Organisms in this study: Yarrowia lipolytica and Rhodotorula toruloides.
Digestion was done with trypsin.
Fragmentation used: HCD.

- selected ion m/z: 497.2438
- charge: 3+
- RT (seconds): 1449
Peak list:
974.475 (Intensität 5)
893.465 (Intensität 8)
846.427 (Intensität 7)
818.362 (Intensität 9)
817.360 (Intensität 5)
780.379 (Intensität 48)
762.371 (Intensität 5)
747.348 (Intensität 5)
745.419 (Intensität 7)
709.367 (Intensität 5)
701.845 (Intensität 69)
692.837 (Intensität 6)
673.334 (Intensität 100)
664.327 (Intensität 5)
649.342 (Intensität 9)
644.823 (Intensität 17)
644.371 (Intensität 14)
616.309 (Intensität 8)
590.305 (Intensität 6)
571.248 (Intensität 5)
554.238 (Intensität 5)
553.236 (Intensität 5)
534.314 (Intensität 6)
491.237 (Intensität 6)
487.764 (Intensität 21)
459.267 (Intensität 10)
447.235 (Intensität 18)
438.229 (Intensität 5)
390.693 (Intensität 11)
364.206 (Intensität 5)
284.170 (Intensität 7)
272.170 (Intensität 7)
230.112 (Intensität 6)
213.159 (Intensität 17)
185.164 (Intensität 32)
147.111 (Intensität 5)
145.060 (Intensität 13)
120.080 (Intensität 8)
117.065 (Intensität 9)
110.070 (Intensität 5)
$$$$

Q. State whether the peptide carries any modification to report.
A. None.

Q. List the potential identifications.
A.
#1 SGGGTRPGETMNGLR, 0.99

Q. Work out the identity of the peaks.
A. 117.065 = a2 | 145.060 = b2 | 459.267 = y4 | 491.237 = precursor-H2O^3+ | 590.305 = y5 | 616.309 = y11^2+ | 644.823 = y12^2+ | 664.327 = y13-H2O^2+ | 673.334 = y13^2+ | 692.837 = y14-H2O^2+ | 701.845 = y14^2+ | 974.475 = y9
Probably mixed in: VLMDHIHK (2+, m/z 496.77): 147.111 = y1 | 213.159 = b2 | 284.170 = y2 | 534.314 = y4 | 649.342 = y5 | 709.367 = b6 | 780.379 = y6 | 846.427 = b7 | 893.465 = y7